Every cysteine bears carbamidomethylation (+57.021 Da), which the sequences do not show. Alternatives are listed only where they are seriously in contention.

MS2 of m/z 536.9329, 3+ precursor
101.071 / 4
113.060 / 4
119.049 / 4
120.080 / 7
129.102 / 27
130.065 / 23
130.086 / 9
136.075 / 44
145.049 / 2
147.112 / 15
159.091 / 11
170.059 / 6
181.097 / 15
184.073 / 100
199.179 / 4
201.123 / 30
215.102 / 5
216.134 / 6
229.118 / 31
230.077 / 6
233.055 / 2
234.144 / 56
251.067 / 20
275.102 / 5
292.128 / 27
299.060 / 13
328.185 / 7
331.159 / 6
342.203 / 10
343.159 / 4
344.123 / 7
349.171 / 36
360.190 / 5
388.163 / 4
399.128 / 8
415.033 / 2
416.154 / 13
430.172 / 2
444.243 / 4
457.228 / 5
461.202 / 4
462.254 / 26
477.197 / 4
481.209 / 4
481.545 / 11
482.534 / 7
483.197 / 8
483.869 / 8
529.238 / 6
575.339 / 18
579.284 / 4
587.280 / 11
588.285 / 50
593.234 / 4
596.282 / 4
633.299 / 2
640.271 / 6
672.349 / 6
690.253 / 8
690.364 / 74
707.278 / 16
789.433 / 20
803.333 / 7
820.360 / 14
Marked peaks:
101.071: imm Q
129.102: y1-H2O
130.086: y1-NH3
136.075: imm Y
147.112: y1
159.091: imm W
201.123: int(DL-CO)
215.102: int(VD)
216.134: y2-H2O
229.118: int(DL)
230.077: int(DN)
234.144: y2
275.102: b2-NH3
292.128: b2
328.185: int(LVD)
331.159: y3-H2O
342.203: int(DLL)
343.159: int(DNL)
349.171: y3
416.154: int(WDN)
430.172: int(QWD)
444.243: y4-H2O
457.228: int(DLLD)
462.254: y4
529.238: int(WDNL)
575.339: y5
593.234: b4
672.349: y6-H2O
690.253: b5-NH3
690.364: y6
707.278: b5
789.433: y7
803.333: b6-NH3
820.360: b6
Putative peptide: YQWDNLVDLLDSK, near certain
Modifications: none; Formula: C73H109N17O24; Precursor error: -3.9 ppm; Share of listed intensity explained: 62%; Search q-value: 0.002; Protein: FAS1 domain-containing protein (D9Q98_008150, A0A9D4YST7); Species: Chlorella vulgaris

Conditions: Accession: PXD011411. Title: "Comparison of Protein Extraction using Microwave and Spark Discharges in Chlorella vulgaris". Taxon: Chlorella vulgaris. Experimental condition: material: whole cells; treatment: spark discharge; extract: pellet; time: directly processed. Digestion enzyme: trypsin. Run on Q Exactive, fragmented with HCD.